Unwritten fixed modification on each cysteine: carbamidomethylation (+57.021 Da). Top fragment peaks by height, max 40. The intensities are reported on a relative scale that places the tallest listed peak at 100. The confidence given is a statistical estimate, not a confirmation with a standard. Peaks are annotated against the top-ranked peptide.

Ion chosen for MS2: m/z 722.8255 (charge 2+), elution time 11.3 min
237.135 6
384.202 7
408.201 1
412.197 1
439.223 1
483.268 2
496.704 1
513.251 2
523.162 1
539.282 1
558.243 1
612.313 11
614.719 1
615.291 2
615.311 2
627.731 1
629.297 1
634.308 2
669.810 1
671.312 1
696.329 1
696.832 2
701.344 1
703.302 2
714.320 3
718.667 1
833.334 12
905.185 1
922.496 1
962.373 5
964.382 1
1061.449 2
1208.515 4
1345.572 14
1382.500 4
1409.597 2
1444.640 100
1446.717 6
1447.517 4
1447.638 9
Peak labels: 237.14 is b2 | 384.20 is b3 | 483.27 is b4 | 523.16 is y4 | 612.31 is b5 | 833.33 is y7 | 922.50 is b8 | 962.37 is y8 | 1061.45 is y9 | 1208.52 is y10 | 1345.57 is y11 | 1444.64 is prec
What it could be:
1. VHFVEPGRPCSC (confidence 0.99)
PTMs: only the fixed ones
Source protein: Uncharacterized protein (Amuc_0861, B2UQF9)
Residues: 45-56
Protein's organism: Akkermansia muciniphila
Measured neutral mass: 1443.636 Da
Cleavage: one end was not made by the enzyme

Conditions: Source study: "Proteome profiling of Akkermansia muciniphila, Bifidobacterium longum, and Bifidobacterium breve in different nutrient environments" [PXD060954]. The sample was obtained from Akkermansia muciniphila ATCC BAA-835. Recorded for this sample: strain: ATCC BAA-835; treatment: monoculture; medium: BHI base medium; material: cell pellet; time: 24 h. Cleaved with trypsin. Mass spectrometer: timsTOF Pro.